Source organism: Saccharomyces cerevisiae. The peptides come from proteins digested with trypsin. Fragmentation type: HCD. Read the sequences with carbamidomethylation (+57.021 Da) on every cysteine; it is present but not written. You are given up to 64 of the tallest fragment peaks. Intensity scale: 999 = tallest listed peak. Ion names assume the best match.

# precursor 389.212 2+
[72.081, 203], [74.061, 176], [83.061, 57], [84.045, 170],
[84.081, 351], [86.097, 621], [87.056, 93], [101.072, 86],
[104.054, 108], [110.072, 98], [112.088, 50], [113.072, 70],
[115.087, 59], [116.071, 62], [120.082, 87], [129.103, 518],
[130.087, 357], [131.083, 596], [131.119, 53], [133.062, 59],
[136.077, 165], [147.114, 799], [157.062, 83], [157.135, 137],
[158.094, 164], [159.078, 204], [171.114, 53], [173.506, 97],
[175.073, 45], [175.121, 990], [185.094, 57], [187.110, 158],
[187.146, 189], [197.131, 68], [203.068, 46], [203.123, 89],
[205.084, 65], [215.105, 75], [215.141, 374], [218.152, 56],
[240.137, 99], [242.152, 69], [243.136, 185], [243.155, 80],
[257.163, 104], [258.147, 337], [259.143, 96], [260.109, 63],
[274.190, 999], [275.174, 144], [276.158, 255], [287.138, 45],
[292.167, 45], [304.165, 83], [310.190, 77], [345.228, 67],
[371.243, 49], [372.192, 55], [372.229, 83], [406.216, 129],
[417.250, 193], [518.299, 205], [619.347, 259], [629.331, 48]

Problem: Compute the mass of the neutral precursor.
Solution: The expression (m/z − 1.00728) × 2 evaluates to 776.409 Da.

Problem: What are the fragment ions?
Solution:
* 175.121 = y1
* 304.165 = y2
* 417.250 = y3
* 518.299 = y4
* 619.347 = y5
* 159.078 = b2
* 158.094 = y1-NH3
* 287.138 = y2-NH3
* 131.083 = a2
* 74.061 = immonium T
* 84.045 = immonium E-H2O
* 86.097 = immonium L/I
* 112.088 = immonium R-NH3

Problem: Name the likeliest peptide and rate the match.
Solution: SATTLER (99%)

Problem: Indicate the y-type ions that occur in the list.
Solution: y1, y2, y3, y4 and y5.

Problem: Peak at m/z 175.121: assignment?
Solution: m/z 175.121 is labelled y1, which refers to the last residue (R), charge 1+.